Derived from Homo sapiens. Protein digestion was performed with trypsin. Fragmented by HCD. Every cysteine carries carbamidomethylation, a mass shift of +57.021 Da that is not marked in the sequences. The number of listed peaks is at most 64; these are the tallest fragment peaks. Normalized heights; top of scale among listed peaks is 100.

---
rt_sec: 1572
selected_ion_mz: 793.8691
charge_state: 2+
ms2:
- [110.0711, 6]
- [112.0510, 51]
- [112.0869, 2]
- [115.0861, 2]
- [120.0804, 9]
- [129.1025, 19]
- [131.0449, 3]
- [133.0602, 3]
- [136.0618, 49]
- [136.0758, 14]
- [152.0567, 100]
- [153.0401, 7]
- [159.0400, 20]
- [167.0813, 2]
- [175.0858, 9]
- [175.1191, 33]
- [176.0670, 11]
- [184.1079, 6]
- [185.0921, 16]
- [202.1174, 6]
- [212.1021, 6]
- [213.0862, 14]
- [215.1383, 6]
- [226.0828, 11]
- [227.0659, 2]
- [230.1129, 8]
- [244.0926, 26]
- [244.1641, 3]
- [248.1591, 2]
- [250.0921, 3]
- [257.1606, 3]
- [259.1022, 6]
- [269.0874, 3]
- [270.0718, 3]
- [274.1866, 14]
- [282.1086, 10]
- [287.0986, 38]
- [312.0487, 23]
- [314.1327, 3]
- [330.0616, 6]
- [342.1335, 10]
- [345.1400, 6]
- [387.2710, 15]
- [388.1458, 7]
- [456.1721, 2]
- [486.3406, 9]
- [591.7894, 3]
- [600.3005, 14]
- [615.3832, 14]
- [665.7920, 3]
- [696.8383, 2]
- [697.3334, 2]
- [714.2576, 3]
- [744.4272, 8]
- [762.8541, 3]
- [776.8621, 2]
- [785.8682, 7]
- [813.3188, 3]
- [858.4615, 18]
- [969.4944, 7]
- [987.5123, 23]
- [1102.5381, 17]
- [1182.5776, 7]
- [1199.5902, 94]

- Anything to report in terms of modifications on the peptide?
  Yes, it carries carbamylation on the N-terminus.

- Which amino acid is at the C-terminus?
  Arginine (R)

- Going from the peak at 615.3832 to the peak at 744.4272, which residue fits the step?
  For a gap of 129.0440, the match is glutamate (E), with residue mass 129.0426.

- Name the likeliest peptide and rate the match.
  [+43.0058]-DQTPDENEEVIVR (99%)

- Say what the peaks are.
  y1 = 175.1191, y2 = 274.1866, y3 = 387.2710, y4 = 486.3406, y5 = 615.3832, y6 = 744.4272, y7 = 858.4615, y8 = 987.5123, y9 = 1102.5381, y10 = 1199.5902, y10^2+ = 600.3005, b1 = 159.0400, b2 = 287.0986, b3 = 388.1458, y2-NH3 = 257.1606, y8-H2O = 969.4944, y10-NH3^2+ = 591.7894, b2-H2O = 269.0874, b2-NH3 = 270.0718, a1 = 131.0449, a2 = 259.1022, PD-CO internal = 185.0921, QT-CO internal = 202.1174, QT-H2O internal = 212.1021, PD internal = 213.0862, EN-H2O internal = 226.0828, QT internal = 230.1129, EN internal = 244.0926, TPD internal = 314.1327, PDEN internal = 456.1721, PDENEE internal = 714.2576, immonium R-NH3 = 112.0869

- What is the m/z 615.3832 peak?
  m/z 615.3832: y5, the last 5 residues (EVIVR), charge 1+.

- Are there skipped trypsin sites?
  No missed sites.

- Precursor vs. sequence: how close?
  With a calculated m/z of 793.8683, the error comes to +1.0 ppm.